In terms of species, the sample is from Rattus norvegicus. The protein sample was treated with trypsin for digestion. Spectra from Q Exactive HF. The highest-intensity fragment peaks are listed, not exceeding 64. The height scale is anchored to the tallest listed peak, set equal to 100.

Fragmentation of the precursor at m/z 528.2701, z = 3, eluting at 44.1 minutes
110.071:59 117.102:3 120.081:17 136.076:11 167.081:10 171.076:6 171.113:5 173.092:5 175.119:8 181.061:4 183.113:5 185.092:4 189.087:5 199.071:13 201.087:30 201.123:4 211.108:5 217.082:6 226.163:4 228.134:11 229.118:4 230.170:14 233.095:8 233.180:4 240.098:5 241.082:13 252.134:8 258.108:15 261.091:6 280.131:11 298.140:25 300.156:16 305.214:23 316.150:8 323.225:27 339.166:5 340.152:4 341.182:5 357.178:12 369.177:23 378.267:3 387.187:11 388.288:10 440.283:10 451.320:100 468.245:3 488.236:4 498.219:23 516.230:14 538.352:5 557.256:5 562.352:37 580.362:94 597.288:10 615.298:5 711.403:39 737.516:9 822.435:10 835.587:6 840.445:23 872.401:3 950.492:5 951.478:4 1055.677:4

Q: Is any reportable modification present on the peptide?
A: Yes; a TMTpro tag on K11.

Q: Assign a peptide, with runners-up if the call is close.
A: ESVAEVQEMEK[+304.2071] (very high, 99%)

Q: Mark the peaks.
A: y1 at 451.320, y1++ at 226.163, y2 at 580.362, y3 at 711.403, y4 at 840.445, b2 at 217.082, b3 at 316.150, b4 at 387.187, b5 at 516.230, b6 at 615.298, b8 at 872.401, y2-H2O at 562.352, y4-H2O at 822.435, y5-H2O at 950.492, y5-NH3 at 951.478, b2-H2O at 199.071, b3-H2O at 298.140, b4-H2O at 369.177, b5-H2O at 498.219, b6-H2O at 597.288, a2 at 189.087, a5 at 488.236, internal VA at 171.113, internal AE-CO at 173.092, internal AE at 201.087, internal EV-CO at 201.123, internal EV-H2O at 211.108, internal VQ at 228.134, internal EV at 229.118, internal EM-CO at 233.095, internal QE-H2O at 240.098, internal QE at 258.108, internal EM at 261.091, internal VAE at 300.156, internal EVQ-H2O at 339.166, internal EVQ at 357.178, cleaved tag at 305.214